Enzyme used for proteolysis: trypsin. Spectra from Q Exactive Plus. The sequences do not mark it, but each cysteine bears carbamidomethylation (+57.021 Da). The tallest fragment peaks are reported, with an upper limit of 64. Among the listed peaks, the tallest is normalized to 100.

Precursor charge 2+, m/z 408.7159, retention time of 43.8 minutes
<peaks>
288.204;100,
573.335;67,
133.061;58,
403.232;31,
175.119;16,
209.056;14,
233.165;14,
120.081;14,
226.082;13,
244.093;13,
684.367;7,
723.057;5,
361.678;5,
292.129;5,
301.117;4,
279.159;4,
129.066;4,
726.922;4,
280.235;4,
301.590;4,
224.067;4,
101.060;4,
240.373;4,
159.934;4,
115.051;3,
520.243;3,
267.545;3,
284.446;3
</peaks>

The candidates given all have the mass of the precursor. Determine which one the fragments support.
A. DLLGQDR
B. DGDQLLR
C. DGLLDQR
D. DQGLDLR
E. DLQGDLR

DQGLDLR, candidate D. Totals of matched b and y ions: 1 for A, 2 for B, 1 for C, 6 for D and 3 for E.

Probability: 0.95
Ion assignments: 175.119 (y1+); 226.082 (b2-H2O+); 244.093 (b2+); 288.204 (y2+); 301.117 (b3+); 403.232 (y3+); 573.335 (y5+); 684.367 (y6-NH3+)